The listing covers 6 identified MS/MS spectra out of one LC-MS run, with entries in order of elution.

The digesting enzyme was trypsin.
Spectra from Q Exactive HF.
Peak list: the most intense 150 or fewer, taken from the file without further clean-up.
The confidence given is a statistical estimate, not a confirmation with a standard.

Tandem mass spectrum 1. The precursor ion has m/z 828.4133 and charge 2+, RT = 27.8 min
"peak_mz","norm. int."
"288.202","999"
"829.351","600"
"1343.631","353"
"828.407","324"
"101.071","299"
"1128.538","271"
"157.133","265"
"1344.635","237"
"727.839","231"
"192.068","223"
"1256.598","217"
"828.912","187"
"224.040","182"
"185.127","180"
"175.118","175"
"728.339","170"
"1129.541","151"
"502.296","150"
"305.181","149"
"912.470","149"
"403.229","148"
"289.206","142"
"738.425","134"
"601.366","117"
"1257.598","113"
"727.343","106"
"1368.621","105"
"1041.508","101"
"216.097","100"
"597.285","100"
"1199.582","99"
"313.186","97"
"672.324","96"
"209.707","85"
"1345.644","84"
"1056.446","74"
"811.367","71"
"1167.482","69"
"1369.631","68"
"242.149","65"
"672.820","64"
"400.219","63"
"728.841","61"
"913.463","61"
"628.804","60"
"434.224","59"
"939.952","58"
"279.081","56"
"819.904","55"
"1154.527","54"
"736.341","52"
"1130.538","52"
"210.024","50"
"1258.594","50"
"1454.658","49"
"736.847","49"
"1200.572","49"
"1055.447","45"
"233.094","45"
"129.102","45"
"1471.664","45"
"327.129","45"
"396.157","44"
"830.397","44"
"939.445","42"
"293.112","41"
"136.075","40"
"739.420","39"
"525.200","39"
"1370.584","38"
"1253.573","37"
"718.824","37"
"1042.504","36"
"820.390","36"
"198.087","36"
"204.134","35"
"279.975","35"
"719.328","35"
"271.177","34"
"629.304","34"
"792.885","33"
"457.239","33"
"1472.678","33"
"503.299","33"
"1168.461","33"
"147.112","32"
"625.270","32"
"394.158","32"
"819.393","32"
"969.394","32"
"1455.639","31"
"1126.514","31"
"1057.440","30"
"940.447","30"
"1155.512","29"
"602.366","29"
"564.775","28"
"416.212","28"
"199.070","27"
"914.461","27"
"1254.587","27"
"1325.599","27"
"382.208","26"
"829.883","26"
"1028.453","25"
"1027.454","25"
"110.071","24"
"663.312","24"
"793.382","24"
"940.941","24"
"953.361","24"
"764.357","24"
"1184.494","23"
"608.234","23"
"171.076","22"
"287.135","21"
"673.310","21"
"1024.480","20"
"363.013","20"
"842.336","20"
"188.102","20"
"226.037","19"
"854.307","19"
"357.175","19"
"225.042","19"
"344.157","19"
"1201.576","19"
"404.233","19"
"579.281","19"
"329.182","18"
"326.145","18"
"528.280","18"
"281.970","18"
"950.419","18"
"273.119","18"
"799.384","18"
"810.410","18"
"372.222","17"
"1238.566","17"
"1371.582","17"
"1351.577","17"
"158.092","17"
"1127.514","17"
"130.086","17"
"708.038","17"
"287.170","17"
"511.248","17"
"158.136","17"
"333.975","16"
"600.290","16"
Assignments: 175.118 (y1) | 288.202 (y2) | 403.229 (y3) | 502.296 (y4) | 601.366 (y5) | 738.425 (y6) | 912.470 (y7) | 1041.508 (y8) | 1128.538 (y9) | 564.775 (y9 2+) | 1199.582 (y10) | 600.290 (y10 2+) | 1256.598 (y11) | 628.804 (y11 2+) | 1343.631 (y12) | 672.324 (y12 2+) | 736.341 (y13 2+) | 792.885 (y14 2+) | 185.127 (b2) | 313.186 (b3) | 400.219 (b4) | 457.239 (b5) | 528.280 (b6) | 1055.447 (b10) | 1154.527 (b11) | 1253.573 (b12) | 1368.621 (b13) | 158.092 (y1-NH3) | 271.177 (y2-NH3) | 1024.480 (y8-NH3) | 663.312 (y12-H2O 2+) | 1454.658 (y13-NH3) | 727.343 (y13-H2O 2+) | 727.839 (y13-NH3 2+) | 382.208 (b4-H2O) | 511.248 (b6-NH3) | 1351.577 (b13-NH3) | 157.133 (a2) | 372.222 (a4) | 1027.454 (a10) | 819.393 (precursor-H2O 2+) | 819.904 (precursor-NH3 2+) | 828.407 (precursor 2+) | 188.102 (internal QS-CO) | 198.087 (internal QS-H2O) | 216.097 (internal QS) | 242.149 (internal LQ) | 273.119 (internal QSG) | 329.182 (internal LQS) | 344.157 (internal QSGA) | 101.071 (imm Q) | 110.071 (imm H) | 158.136 (a2 iso1) | 289.206 (y2 iso1) | 404.233 (y3 iso1) | 503.299 (y4 iso1) | 602.366 (y5 iso1) | 629.304 (y11 2+ iso1) | 672.820 (y12 2+ iso1) | 728.339 (y13-NH3 2+ iso1) | 728.841 (y13-NH3 2+ iso2) | 736.847 (y13 2+ iso1) | 793.382 (y14 2+ iso1) | 828.912 (precursor 2+ iso1) | 1028.453 (a10 iso1) | 1042.504 (y8 iso1) | 1129.541 (y9 iso1) | 1130.538 (y9 iso2) | 1254.587 (b12 iso1) | 1257.598 (y11 iso1) | 1258.594 (y11 iso2) | 1344.635 (y12 iso1) | 1345.644 (y12 iso2) | 1369.631 (b13 iso1)
Match: ALQSGASEC[+71.0371]HVVDLR
Posterior probability: 90%

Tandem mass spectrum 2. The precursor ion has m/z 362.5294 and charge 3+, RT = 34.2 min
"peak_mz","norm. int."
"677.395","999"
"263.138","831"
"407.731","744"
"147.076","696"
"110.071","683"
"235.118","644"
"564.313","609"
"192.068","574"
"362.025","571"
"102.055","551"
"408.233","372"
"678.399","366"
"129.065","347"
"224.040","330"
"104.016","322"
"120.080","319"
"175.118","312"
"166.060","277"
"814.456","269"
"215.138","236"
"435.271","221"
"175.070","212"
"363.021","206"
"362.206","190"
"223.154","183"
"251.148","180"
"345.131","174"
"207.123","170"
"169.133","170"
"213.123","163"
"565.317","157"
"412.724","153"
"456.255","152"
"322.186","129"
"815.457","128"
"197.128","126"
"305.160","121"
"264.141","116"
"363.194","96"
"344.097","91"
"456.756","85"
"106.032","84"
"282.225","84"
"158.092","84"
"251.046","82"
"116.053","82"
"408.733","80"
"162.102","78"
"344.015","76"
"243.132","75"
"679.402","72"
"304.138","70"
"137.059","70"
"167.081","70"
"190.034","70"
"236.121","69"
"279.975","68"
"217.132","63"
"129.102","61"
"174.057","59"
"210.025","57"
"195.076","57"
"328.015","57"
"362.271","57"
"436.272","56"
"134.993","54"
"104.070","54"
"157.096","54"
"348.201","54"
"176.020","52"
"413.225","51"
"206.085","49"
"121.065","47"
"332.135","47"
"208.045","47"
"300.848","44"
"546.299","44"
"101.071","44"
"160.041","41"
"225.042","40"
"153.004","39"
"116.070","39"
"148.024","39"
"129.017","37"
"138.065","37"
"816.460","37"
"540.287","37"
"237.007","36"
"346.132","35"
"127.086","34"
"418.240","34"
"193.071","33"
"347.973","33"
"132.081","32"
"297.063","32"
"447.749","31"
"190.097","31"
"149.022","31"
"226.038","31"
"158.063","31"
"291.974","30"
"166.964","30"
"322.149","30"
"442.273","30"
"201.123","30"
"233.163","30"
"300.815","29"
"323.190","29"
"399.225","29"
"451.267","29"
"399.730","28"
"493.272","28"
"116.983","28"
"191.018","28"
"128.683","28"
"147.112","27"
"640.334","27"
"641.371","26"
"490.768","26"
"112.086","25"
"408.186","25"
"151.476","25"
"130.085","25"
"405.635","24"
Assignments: 175.118 (y1) | 322.186 (y2) | 435.271 (y3) | 564.313 (y4) | 677.395 (y5) | 814.456 (y6) | 407.731 (y6 2+) | 456.255 (y7 2+) | 175.070 (b2) | 158.092 (y1-NH3) | 305.160 (y2-NH3) | 418.240 (y3-NH3) | 546.299 (y4-H2O) | 447.749 (y7-NH3 2+) | 490.768 (y8-H2O 2+) | 147.076 (a2) | 207.123 (internal PH-CO) | 215.138 (internal LE-CO) | 223.154 (internal HL-CO) | 235.118 (internal PH) | 243.132 (internal LE) | 251.148 (internal HL) | 304.138 (internal SPH-H2O) | 322.149 (internal SPH) | 348.201 (internal PHL) | 493.272 (internal HLEL) | 102.055 (imm E) | 110.071 (imm H) | 112.086 (imm R-NH3) | 120.080 (imm F) | 236.121 (internal PH iso1) | 323.190 (y2 iso1) | 408.233 (y6 2+ iso1) | 408.733 (y6 2+ iso2) | 436.272 (y3 iso1) | 456.756 (y7 2+ iso1) | 565.317 (y4 iso1) | 678.399 (y5 iso1) | 679.402 (y5 iso2) | 815.457 (y6 iso1) | 816.460 (y6 iso2)
Match: SSPHLELFR
Posterior probability: 99%

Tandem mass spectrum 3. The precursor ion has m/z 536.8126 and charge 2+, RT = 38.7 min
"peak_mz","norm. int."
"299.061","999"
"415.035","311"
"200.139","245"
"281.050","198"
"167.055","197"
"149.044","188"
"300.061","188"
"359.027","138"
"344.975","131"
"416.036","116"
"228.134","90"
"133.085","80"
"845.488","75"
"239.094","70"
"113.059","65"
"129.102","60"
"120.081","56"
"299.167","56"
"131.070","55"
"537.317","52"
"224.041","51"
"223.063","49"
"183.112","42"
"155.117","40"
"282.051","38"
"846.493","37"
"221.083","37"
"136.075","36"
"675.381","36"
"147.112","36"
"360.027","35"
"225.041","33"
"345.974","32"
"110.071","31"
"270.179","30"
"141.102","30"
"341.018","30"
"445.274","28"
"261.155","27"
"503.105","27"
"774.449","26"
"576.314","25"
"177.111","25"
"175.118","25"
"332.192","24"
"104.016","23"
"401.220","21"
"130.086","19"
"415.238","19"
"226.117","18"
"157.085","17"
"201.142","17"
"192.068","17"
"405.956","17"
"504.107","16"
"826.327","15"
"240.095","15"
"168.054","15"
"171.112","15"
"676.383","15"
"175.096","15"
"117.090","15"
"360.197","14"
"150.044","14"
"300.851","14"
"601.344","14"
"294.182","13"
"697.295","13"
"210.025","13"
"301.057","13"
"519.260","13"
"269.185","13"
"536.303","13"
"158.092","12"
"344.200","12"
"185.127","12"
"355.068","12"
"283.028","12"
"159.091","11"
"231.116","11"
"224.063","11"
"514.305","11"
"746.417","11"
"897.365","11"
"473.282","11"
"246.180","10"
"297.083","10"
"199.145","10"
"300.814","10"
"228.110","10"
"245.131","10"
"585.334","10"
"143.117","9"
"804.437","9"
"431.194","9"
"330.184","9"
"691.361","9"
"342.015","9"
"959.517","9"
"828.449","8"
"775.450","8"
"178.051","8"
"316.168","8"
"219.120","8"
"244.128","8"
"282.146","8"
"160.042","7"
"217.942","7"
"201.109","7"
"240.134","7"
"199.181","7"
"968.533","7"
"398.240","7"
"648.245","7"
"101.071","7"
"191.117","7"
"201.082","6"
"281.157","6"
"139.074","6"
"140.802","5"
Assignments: 147.112 (y1) | 261.155 (y2) | 332.192 (y3) | 445.274 (y4) | 576.314 (y5) | 675.381 (y6) | 774.449 (y7) | 845.488 (y8) | 228.134 (b2) | 299.167 (b3) | 398.240 (b4) | 129.102 (y1-H2O) | 130.086 (y1-NH3) | 244.128 (y2-NH3) | 281.157 (b3-H2O) | 282.146 (b3-NH3) | 200.139 (a2) | 201.142 (a2 iso1) | 676.383 (y6 iso1) | 775.450 (y7 iso1) | 846.493 (y8 iso1)
Match: NIAVVMLANK
Posterior probability: 99%
Probably mixed in: YRDFDEALQLANR (3+, m/z 537.60): 175.118 (y1) | 360.197 (y3) | 473.282 (y4) | 697.295 (b5) | 897.365 (b7)

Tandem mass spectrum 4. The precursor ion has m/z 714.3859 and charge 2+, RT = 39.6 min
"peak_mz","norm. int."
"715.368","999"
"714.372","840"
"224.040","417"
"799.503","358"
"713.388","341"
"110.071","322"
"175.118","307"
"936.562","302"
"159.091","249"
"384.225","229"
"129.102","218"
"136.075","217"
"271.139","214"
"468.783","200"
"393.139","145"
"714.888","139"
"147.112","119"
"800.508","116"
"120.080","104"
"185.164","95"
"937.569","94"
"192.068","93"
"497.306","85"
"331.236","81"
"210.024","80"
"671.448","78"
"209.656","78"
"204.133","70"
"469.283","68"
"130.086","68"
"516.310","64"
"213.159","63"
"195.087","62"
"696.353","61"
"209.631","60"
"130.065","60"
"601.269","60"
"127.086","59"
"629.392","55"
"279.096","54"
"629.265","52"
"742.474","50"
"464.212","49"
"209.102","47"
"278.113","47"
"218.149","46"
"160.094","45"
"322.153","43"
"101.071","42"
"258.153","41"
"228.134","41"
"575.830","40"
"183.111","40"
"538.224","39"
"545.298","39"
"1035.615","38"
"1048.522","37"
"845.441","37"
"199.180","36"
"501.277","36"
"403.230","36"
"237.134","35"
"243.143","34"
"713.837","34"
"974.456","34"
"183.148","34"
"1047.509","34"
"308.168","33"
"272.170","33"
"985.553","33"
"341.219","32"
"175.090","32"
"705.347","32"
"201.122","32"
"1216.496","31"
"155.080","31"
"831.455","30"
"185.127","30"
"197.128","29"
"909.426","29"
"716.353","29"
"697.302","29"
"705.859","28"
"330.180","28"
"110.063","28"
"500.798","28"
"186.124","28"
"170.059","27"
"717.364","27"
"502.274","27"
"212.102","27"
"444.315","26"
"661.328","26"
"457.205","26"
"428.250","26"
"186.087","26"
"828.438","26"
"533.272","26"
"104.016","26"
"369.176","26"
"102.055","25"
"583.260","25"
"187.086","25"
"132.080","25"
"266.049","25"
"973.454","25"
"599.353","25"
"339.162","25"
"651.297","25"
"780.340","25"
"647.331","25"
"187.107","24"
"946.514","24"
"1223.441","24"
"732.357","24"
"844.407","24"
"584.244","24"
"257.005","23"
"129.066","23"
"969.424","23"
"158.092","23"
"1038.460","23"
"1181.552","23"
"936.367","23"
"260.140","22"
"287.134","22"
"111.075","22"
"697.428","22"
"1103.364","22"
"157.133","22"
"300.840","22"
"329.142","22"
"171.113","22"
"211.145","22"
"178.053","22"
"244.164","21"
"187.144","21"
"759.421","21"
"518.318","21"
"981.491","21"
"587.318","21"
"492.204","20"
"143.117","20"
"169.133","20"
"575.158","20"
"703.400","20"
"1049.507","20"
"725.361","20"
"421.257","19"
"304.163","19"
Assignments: 175.118 (y1) | 304.163 (y2) | 403.230 (y3) | 516.310 (y4) | 629.392 (y5) | 742.474 (y6) | 799.503 (y7) | 936.562 (y8) | 468.783 (y8 2+) | 1035.615 (y9) | 518.318 (y9 2+) | 575.830 (y10 2+) | 278.113 (b3) | 393.139 (b4) | 492.204 (b5) | 629.265 (b6) | 158.092 (y1-NH3) | 287.134 (y2-NH3) | 464.212 (a5) | 601.269 (a6) | 705.859 (precursor-NH3 2+) | 308.168 (internal HGL) | 421.257 (internal HGLI) | 102.055 (imm E) | 110.071 (imm H) | 136.075 (imm Y) | 111.075 (imm H iso1) | 469.283 (y8 2+ iso1) | 800.508 (y7 iso1) | 937.569 (y8 iso1)
Match: GGYDVHGLILVER
Posterior probability: 99%

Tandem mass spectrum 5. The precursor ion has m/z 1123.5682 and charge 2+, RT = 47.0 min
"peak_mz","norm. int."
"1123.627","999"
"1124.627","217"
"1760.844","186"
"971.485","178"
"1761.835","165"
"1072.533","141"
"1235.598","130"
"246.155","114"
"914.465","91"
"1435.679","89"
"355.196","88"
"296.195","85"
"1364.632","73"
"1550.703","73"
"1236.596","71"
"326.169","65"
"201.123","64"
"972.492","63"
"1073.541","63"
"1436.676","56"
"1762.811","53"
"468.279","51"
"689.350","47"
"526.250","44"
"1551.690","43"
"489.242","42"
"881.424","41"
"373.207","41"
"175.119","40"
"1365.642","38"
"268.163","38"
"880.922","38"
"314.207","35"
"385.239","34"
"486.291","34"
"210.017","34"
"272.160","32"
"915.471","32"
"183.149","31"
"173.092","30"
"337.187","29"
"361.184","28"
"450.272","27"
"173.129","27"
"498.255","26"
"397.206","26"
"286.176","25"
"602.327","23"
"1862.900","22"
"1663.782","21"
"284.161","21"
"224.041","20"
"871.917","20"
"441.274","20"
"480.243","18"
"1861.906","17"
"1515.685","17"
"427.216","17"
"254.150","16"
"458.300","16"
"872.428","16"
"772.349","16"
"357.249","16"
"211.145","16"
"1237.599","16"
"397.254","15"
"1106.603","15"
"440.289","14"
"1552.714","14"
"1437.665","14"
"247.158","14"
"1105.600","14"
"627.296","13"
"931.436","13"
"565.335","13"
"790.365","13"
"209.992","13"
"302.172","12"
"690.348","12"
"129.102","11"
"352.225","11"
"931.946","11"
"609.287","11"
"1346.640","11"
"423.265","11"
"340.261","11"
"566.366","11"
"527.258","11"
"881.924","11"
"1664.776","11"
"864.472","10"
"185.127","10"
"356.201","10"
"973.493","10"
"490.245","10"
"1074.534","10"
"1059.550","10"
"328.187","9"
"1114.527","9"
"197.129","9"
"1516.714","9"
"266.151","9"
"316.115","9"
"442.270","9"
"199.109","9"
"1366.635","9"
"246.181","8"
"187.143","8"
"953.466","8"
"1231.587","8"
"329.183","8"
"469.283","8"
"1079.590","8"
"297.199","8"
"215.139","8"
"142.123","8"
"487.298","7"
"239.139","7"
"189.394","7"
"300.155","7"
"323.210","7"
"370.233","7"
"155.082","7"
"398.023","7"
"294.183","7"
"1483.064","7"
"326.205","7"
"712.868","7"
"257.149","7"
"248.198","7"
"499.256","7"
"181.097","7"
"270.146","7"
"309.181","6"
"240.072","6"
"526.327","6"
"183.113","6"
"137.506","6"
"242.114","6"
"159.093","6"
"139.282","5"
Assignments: 175.119 (y1) | 246.155 (y2) | 361.184 (y3) | 489.242 (y4) | 602.327 (y5) | 689.350 (y6) | 914.465 (y8) | 971.485 (y9) | 1072.533 (y10) | 1235.598 (y11) | 1364.632 (y12) | 1435.679 (y13) | 1550.703 (y14) | 1663.782 (y15) | 1760.844 (y16) | 880.922 (y16 2+) | 1861.906 (y17) | 931.436 (y17 2+) | 201.123 (b2) | 314.207 (b3) | 385.239 (b4) | 486.291 (b5) | 953.466 (y9-H2O) | 1346.640 (y12-H2O) | 871.917 (y16-H2O 2+) | 183.113 (b2-H2O) | 296.195 (b3-H2O) | 468.279 (b5-H2O) | 565.335 (b6-H2O) | 864.472 (b9-H2O) | 173.129 (a2) | 357.249 (a4) | 155.082 (internal GP) | 173.092 (internal AT) | 181.097 (internal TP-H2O) | 183.149 (internal PL-CO) | 185.127 (internal LA) | 199.109 (internal TP) | 211.145 (internal PL) | 254.150 (internal SLA-H2O) | 268.163 (internal LAT-H2O) | 270.146 (internal ATP) | 272.160 (internal SLA) | 286.176 (internal LAT) | 300.155 (internal LDA) | 316.115 (internal DAE) | 326.169 (internal PLD) | 329.183 (internal QSL) | 373.207 (internal SLAT) | 397.206 (internal PLDA) | 427.216 (internal TPLD) | 526.250 (internal PLDAE) | 247.158 (y2 iso1) | 297.199 (b3-H2O iso1) | 469.283 (b5-H2O iso1) | 487.298 (b5 iso1) | 490.245 (y4 iso1) | 527.258 (internal PLDAE iso1) | 690.348 (y6 iso1) | 881.424 (y16 2+ iso1) | 881.924 (y16 2+ iso2) | 915.471 (y8 iso1) | 972.492 (y9 iso1) | 973.493 (y9 iso2) | 1073.541 (y10 iso1) | 1236.596 (y11 iso1) | 1237.599 (y11 iso2) | 1365.642 (y12 iso1) | 1366.635 (y12 iso2) | 1436.676 (y13 iso1) | 1664.776 (y15 iso1) | 1761.835 (y16 iso1) | 1862.900 (y17 iso1)
Match: LSLATPLDAEYTGPQSLQDAR
Posterior probability: 99%

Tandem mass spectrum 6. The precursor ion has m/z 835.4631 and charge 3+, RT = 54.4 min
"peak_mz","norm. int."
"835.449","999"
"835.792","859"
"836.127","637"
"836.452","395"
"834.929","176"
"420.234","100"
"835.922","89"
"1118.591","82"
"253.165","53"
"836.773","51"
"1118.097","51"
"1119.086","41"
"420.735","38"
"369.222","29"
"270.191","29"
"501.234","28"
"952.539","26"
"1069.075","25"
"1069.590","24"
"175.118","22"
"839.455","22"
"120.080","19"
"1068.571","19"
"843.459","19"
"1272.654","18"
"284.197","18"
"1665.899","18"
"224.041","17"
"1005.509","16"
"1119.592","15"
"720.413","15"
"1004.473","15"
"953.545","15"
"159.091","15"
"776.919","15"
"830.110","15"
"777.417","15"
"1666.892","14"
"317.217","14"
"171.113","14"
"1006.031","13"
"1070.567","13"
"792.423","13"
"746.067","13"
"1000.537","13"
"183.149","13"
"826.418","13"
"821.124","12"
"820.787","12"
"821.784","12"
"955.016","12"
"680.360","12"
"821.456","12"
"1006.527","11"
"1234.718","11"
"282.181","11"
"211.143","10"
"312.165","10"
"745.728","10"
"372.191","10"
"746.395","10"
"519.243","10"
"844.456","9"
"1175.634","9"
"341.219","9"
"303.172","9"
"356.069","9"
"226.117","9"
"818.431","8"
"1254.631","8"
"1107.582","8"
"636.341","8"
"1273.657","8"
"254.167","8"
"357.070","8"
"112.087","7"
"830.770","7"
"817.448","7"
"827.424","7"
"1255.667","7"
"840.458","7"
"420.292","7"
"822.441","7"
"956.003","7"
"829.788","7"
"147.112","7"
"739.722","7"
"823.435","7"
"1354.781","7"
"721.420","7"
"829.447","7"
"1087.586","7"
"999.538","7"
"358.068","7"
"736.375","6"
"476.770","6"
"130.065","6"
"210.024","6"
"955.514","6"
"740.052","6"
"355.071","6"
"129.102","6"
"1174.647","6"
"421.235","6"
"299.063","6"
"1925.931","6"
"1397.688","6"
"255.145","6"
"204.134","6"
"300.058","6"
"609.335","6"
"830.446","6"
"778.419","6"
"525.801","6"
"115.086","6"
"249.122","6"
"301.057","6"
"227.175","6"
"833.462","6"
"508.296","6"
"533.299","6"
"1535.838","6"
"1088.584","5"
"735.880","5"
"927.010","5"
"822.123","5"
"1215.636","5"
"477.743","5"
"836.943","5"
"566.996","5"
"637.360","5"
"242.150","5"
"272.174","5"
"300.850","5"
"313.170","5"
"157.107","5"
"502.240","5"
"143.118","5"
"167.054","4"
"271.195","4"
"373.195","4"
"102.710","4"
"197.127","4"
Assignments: 175.118 (y1) | 272.174 (y2) | 369.222 (y3) | 477.743 (y7 2+) | 636.341 (y10 2+) | 776.919 (y13 2+) | 955.016 (y16 2+) | 1118.097 (y19 2+) | 745.728 (y19 3+) | 270.191 (b2) | 839.455 (b7) | 420.234 (b7 2+) | 952.539 (b8) | 476.770 (b8 2+) | 1665.899 (b15) | 833.462 (b15 2+) | 1068.571 (b18 2+) | 157.107 (y1-H2O) | 255.145 (y2-NH3) | 508.296 (y4-NH3) | 1107.582 (y9-NH3) | 1254.631 (y10-NH3) | 1535.838 (y13-NH3) | 253.165 (b2-NH3) | 822.441 (b7-NH3) | 829.447 (precursor-H2O 3+) | 282.181 (internal PLA) | 112.087 (imm R-NH3) | 120.080 (imm F) | 159.091 (imm W) | 254.167 (b2-NH3 iso1) | 271.195 (b2 iso1) | 420.735 (b7 2+ iso1) | 421.235 (b7 2+ iso2) | 746.067 (y19 3+ iso1) | 777.417 (y13 2+ iso1) | 829.788 (precursor-H2O 3+ iso1) | 840.458 (b7 iso1) | 953.545 (b8 iso1) | 955.514 (y16 2+ iso1) | 1069.075 (b18 2+ iso1) | 1118.591 (y19 2+ iso1) | 1119.086 (y19 2+ iso2) | 1119.592 (y19 2+ iso3) | 1666.892 (b15 iso1)
Match: LRPQTGWLPLAFGLDWQRPPR
Posterior probability: 99%